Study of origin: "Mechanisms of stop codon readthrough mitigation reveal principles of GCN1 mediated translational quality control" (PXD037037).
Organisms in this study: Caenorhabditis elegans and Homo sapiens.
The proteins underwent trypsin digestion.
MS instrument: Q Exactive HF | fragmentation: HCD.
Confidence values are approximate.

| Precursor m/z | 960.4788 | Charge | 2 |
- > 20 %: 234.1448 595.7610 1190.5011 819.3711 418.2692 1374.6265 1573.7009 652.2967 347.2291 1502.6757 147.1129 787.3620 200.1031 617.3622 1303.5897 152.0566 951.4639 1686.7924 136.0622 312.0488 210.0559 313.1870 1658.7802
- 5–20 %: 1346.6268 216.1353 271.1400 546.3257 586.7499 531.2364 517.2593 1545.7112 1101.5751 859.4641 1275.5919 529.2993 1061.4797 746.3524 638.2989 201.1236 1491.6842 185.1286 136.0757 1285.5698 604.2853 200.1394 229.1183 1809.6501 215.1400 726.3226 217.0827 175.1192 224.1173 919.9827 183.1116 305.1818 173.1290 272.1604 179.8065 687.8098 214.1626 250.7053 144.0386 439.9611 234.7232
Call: EVGRDFDNQEIAQAISK
P(correct): 0.99
Alternative assignments: none
Mods: none; Molecular formula: C81H130N24O30; Monoisotopic mass: 1918.9385 Da; Share of listed intensity explained: 71%; Bonds covered: 10 of 16; Protein: Putative deoxyribose-phosphate aldolase (F09E5.3, Q19264); Organism: Caenorhabditis elegans; Neutral mass: 1918.943 Da
Peak annotations: y2 234.1448, b10²⁺ 595.7610, b10 1190.5011, b7 819.3711, y4 418.2692, b12 1374.6265, b14 1573.7009, b11²⁺ 652.2967, y3 347.2291, b13 1502.6757, y1 147.1129, b14²⁺ 787.3620, int. AQ 200.1031, y6 617.3622, b11 1303.5897, precursor-H2O²⁺ 951.4639, b15 1686.7924, int. IAQ 313.1870, a12 1346.6268, y2-H2O 216.1353, int. AQA 271.1400, y5 546.3257, b10-H2O²⁺ 586.7499, b9²⁺ 531.2364, y10 1101.5751, a11 1275.5919, y5-NH3 529.2993, b9 1061.4797, a2 201.1236, int. IA 185.1286, b11-H2O 1285.5698, b2 229.1183, int. AIS 272.1604, b12²⁺ 687.8098